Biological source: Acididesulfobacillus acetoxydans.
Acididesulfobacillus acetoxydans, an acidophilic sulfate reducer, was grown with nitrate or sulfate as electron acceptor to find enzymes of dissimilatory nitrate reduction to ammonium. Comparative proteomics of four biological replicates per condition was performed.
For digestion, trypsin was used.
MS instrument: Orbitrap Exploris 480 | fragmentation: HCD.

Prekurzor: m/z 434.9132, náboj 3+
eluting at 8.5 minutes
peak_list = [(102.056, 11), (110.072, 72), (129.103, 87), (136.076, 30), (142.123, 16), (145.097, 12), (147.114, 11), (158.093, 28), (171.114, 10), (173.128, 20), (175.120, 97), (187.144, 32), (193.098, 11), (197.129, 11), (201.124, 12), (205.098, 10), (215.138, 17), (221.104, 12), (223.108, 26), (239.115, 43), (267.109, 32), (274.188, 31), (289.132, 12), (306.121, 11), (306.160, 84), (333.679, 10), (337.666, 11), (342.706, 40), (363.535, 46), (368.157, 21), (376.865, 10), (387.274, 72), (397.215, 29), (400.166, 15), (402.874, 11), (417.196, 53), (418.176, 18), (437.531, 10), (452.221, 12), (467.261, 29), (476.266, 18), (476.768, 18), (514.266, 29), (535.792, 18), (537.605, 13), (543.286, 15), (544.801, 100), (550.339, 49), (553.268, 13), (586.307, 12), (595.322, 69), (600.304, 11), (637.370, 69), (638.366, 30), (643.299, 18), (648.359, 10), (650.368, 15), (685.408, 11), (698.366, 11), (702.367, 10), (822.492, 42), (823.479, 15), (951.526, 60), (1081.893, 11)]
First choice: LTHEGKSYLVR, 99%
Mods: none
Formula: C58H95N17O17
Monoisotopic mass: 1301.7092 Da
Share of listed intensity explained: 61%
Protein match: Aldolase-type TIM barrel (DEACI_4111, A0A8S0W5L8)
Precursor neutral mass: 1301.718 Da
Order not fixed by the main ion series: G5-K6
Assignments: y1 175.120, y2 274.188, y3 387.274, y4 550.339, y5 637.370, y7 822.492, y8 951.526, y8++ 476.266, y9++ 544.801, y9+++ 363.535, y10++ 595.322, y10+++ 397.215, b2 215.138, b6++ 333.679, y1-NH3 158.093, y8-H2O++ 467.261, y9-H2O++ 535.792, y10-H2O++ 586.307, b2-H2O 197.129, b6-H2O 648.359, a2 187.144, int(TH-H2O) 221.104, int(TH) 239.115, int(HE) 267.109, int(THE) 368.157, imm. E 102.056, imm. H 110.072, imm. Y 136.076, y8++ M+1 476.768